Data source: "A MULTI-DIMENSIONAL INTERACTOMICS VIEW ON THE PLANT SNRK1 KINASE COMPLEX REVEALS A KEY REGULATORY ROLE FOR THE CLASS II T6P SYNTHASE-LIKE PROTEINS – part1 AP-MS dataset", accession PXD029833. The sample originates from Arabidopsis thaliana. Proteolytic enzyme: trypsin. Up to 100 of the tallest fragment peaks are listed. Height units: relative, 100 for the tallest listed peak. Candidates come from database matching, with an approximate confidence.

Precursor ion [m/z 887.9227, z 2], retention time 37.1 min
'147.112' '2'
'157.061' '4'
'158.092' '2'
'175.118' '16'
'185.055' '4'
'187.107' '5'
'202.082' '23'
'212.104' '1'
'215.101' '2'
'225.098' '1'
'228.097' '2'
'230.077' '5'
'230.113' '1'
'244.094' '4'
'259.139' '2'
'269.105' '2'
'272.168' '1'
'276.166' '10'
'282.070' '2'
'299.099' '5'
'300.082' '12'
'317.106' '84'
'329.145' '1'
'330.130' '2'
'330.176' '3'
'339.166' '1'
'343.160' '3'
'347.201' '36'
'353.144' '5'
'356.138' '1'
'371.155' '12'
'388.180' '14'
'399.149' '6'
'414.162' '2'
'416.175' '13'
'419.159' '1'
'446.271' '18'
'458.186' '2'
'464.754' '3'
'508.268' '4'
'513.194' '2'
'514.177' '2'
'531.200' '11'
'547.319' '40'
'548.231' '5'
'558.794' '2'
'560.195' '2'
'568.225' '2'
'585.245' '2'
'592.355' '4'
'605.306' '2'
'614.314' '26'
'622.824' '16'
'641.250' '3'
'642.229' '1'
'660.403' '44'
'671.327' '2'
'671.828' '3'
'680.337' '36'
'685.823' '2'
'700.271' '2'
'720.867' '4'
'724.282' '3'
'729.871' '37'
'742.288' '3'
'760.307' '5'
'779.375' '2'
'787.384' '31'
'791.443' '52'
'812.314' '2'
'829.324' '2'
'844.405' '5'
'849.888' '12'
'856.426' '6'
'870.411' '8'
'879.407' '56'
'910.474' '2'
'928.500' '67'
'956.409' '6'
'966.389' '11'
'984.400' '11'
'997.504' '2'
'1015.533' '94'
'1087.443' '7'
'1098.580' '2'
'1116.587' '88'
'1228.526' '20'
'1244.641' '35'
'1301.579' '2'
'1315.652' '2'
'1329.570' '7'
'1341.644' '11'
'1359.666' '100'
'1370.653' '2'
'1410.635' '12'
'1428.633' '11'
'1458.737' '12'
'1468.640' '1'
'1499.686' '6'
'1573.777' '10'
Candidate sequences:
1. SNDVDQTSHMLTVATR (prob. 99%)
Modified residues: none
Chemical formula: C71H119N23O28S
Precursor error: -0.4 ppm
Share of listed intensity explained: 91%
Bond coverage: 15 of 15
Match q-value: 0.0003
Residues the ladder does not order: none
Assigned peaks: 158.092 (y1-NH3+), 175.118 (y1+), 185.055 (b2-NH3+), 187.107 (int DV-CO), 202.082 (b2+), 212.104 (int QT-H2O), 215.101 (int DV), 225.098 (int SH), 230.077 (int ND), 230.113 (int QT), 244.094 (int DQ), 259.139 (y2-NH3+), 269.105 (int HM), 276.166 (y2+), 299.099 (b3-H2O+), 300.082 (b3-NH3+), 317.106 (b3+), 329.145 (int NDV), 330.130 (int DVD), 330.176 (y3-NH3+), 343.160 (int VDQ), 347.201 (y3+), 356.138 (int SHM), 388.180 (a4+), 399.149 (b4-NH3+), 416.175 (b4+), 446.271 (y4+), 458.186 (int DVDQ), 464.754 (y8++), 508.268 (y9++), 513.194 (b5-H2O+), 514.177 (b5-NH3+), 531.200 (b5+), 547.319 (y5+), 558.794 (y10++), 614.314 (y11-NH3++), 622.824 (y11++), 641.250 (b6-H2O+), 642.229 (b6-NH3+), 660.403 (y6+), 671.327 (y12-H2O++), 671.828 (y12-NH3++), 680.337 (y12++), 720.867 (y13-H2O++), 729.871 (y13++), 760.307 (b7+), 787.384 (y14++), 791.443 (y7+), 829.324 (b8-H2O+), 844.405 (y15++), 879.407 (p-NH3++), 928.500 (y8+), 956.409 (a9+), 966.389 (b9-H2O+), 984.400 (b9+), 1015.533 (y9+), 1116.587 (y10+), 1228.526 (b11+), 1244.641 (y11+), 1301.579 (a12+), 1329.570 (b12+), 1341.644 (y12-H2O+), 1359.666 (y12+), 1410.635 (b13-H2O+), 1428.633 (b13+), 1458.737 (y13+), 1499.686 (b14+)